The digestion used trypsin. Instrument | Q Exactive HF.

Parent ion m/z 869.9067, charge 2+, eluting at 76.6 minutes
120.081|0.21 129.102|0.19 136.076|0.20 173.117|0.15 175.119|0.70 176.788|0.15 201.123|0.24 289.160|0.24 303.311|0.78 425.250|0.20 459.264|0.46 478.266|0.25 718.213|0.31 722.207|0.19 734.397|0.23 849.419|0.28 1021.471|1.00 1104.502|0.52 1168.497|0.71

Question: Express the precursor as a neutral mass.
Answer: From (m/z − 1.00728) × 2 we get 1737.799 Da.

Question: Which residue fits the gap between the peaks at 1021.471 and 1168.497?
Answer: For a gap of 147.026, the match is methionine (M) with oxidation, with residue mass 147.035.

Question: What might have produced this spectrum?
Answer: LSGEALM(ox)GDDQFGINR
Assignment confidence: 99%
Lower-ranked matches: nothing close

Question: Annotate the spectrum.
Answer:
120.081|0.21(imm. F) 129.102|0.19(?) 136.076|0.20(?) 173.117|0.15(?) 175.119|0.70(y1) 176.788|0.15(?) 201.123|0.24(b2) 289.160|0.24(y2) 303.311|0.78(?) 425.250|0.20(?) 459.264|0.46(y4) 478.266|0.25(?) 718.213|0.31(?) 722.207|0.19(?) 734.397|0.23(y6) 849.419|0.28(y7) 1021.471|1.00(y9) 1104.502|0.52(y10-CH4SO) 1168.497|0.71(y10)

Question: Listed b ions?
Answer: b2.

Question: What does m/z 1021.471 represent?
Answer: The m/z 1021.471 peak is y9, meaning the last 9 residues (GDDQFGINR), charge 1+.

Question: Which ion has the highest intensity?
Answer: The annotation at m/z 1021.471 is y9, which stands for the last 9 residues (GDDQFGINR), charge 1+.